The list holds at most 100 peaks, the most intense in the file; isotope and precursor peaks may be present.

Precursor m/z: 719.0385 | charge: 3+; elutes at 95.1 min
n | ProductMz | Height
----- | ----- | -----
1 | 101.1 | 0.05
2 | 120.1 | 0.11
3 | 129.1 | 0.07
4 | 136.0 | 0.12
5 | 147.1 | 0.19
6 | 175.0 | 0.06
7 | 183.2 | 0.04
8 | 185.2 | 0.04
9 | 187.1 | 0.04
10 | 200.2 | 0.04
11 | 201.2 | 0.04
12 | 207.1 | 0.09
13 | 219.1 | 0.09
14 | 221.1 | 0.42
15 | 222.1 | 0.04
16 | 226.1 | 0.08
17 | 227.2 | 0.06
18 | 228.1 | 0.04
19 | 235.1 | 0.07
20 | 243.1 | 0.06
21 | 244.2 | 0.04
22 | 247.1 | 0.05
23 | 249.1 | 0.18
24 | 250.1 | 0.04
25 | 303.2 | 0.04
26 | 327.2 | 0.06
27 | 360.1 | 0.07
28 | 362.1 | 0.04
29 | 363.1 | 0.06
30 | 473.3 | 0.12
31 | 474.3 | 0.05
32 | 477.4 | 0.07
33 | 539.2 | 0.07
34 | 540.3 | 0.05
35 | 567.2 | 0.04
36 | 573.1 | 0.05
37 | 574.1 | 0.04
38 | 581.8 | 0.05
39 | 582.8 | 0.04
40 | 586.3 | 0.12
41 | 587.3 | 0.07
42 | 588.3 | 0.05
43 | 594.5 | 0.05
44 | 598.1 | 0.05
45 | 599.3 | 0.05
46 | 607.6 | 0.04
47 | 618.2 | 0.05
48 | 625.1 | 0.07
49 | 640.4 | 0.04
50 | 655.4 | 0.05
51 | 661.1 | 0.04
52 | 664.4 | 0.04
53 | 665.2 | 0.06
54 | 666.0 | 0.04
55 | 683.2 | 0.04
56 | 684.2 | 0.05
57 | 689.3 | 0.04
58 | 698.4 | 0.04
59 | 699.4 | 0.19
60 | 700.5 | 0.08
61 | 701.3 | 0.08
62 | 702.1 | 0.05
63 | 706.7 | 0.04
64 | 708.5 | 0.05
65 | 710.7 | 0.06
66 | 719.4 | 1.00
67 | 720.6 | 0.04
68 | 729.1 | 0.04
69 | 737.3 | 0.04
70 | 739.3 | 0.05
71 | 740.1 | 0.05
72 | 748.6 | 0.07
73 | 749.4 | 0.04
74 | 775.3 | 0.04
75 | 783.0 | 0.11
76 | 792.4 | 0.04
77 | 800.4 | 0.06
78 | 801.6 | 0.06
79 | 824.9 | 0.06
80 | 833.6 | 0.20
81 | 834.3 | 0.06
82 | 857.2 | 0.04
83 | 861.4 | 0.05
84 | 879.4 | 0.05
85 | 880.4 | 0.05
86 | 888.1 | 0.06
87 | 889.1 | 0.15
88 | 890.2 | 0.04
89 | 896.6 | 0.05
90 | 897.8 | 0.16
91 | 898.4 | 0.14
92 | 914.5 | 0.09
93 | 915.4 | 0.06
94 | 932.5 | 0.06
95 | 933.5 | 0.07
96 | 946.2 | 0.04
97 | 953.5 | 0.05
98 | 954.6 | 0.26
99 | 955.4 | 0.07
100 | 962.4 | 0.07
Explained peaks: 147.1 is y1, 699.4 is y6, 898.4 is b16^2+, 473.3 is y4, 136.0 is immonium Y, 586.3 is y5, 914.5 is y8, 700.5 is y6 isotope, 235.1 is b2, 360.1 is y3, 129.1 is y1-H2O, 363.1 is b3, 915.4 is y8 isotope, 800.4 is y7, 474.3 is y4 isotope, 689.3 is b6
Suggested sequence: AYQPQTSSTNYNTLILNVK, 0.99
Modifications: none
Chemical formula: C95H151N25O32
Intensity explained: 19%
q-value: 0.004
Protein match: Laminin subunit alpha-1 (Lama1, P19137)
Residues: 2136-2154
Species: Mus musculus
Precursor neutral mass: 2154.094 Da
Order taken from the database: A1-Y2, P4-T6, S7-Y11, N17-V18

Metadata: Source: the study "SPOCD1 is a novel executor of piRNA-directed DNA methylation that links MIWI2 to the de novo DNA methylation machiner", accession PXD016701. The sample comes from Mus musculus. Conditions of this sample: material: foetal testis; time: embryonic day 16.5; genotype: Spocd1 HA-tagged (Spocd1HA/+); treatment: benzonase; extract: anti-HA immunoprecipitation. Proteolysis: trypsin. Fragmentation by HCD; spectra measured on Orbitrap Fusion Lumos. Expect fragment mass errors of up to 0.5 m/z.